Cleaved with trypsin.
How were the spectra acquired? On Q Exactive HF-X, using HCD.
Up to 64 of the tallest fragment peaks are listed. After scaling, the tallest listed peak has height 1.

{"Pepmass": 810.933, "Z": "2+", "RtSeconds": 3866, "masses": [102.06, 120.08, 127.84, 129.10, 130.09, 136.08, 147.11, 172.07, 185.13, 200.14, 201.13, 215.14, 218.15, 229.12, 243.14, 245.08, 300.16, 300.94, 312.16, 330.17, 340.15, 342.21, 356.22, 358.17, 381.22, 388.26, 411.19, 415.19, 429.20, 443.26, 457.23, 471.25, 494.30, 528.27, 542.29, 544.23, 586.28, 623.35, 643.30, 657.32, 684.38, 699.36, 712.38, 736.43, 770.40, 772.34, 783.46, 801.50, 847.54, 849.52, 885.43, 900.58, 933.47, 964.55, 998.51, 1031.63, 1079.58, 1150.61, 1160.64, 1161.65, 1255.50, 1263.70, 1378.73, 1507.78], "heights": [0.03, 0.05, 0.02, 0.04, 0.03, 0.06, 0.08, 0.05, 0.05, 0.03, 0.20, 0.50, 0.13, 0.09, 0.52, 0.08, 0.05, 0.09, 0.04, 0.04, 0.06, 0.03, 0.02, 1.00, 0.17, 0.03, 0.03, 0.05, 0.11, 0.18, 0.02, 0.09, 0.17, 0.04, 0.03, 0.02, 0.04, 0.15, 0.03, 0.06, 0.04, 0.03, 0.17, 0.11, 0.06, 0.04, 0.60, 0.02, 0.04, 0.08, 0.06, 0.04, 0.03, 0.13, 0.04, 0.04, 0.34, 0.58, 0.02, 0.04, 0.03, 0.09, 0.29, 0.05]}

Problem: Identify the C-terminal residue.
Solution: Residue: lysine (K).

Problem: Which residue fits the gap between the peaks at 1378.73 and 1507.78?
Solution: The peaks are 129.05 apart, matching glutamate (E) with residue mass 129.04.

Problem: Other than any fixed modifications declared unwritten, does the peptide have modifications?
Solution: The answer is no.

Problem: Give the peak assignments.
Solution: imm E 102.06, y1-18 129.10, y1-17 130.09, imm Y 136.08, y1 147.11, int(IA) 185.13, y2-18 200.14, y2-17 201.13, a2 215.14, y2 218.15, int(DI) 229.12, b2 243.14, int(ED) 245.08, int(DIA) 300.16, a3 330.17, b3-18 340.15, int(DLL) 342.21, int(LLE) 356.22, b3 358.17, y3 381.22, int(DIAD) 415.19, int(EDIA) 429.20, a4 443.26, int(DDLL) 457.23, b4 471.25, y4 494.30, b5 542.29, y5 623.35, b6 657.32, y6 736.43, b7 772.34, y7 849.52, b8 885.43, y8 964.55, b9 998.51, y9 1079.58, y10 1150.61, y11 1263.70, y12 1378.73, y13 1507.78

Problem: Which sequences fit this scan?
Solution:
1. IEDIADDLLELYAK (prob. 99%)

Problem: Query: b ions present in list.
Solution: b2, b3, b4, b5, b6, b7, b8 and b9.

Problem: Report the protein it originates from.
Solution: Transcription-repair-coupling factor (mfd, A0A9Q3XS80, Leuconostoc gasicomitatum), residues 577 to 590.